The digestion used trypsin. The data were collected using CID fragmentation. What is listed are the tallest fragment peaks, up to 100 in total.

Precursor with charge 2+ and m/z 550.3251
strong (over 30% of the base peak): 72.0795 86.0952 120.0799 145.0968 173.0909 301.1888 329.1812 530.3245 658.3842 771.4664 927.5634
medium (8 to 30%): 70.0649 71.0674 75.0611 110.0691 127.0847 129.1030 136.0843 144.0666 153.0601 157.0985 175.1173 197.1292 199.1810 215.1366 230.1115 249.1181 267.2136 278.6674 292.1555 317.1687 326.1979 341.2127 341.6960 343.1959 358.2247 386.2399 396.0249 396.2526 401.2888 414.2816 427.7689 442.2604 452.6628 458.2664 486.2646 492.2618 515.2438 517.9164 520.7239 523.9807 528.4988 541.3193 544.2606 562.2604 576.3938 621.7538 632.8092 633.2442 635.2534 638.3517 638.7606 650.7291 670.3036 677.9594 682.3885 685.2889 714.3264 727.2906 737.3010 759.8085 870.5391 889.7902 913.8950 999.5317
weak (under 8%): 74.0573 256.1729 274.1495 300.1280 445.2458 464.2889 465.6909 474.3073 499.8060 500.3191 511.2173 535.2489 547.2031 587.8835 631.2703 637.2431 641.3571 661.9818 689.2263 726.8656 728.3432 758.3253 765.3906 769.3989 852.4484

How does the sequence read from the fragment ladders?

The precursor has m/z 550.3251 and charge 2+, which gives a neutral mass of 1098.636 Da.

The y-ion series, read from the C-terminus, with a start of 19.018 (water plus a proton):
y1 175.1173: +156.0995 = R
y3 401.2888: +226.1715 = perhaps L/I + L/I
y4 530.3245: +129.0357 = E
y5 658.3842: +128.0597 = Q
y6 771.4664: +113.0822 = L/I
y7 870.5391: +99.0727 = V
y8 927.5634: +57.0243 = G
From the final y ion to the whole peptide (MH+): 172.08 = a mass that would fit A + T

b ladder, read from the N-terminal end, beginning with a proton (1.007):
b2 173.0909: +172.0836 = a mass that would fit A + T
b3 230.1115: +57.0206 = G
b4 329.1812: +99.0697 = V
b5 442.2604: +113.0792 = L/I

These singly charged ions give only part of the sequence: [172.0836 Da]GVLQE[226.1715 Da]R. L = Leu or Ile.

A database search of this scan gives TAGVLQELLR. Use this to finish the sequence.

TA accounts for the 172.0836 gap (calc. 172.085).
LL accounts for the 226.1715 gap (calc. 226.168).
Whole peptide: calculated 1098.640 Da, measured 1098.636.

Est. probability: 0.99
Ion assignments:
175.1173: y1
401.2888: y3
530.3245: y4
658.3842: y5
771.4664: y6
386.2399: y6++
870.5391: y7
927.5634: y8
464.2889: y8++
499.8060: y9++
173.0909: b2
230.1115: b3
329.1812: b4
442.2604: b5
641.3571: y5-NH3
145.0968: a2
541.3193: p-H2O++
72.0795: imm(V)
86.0952: imm(L/I)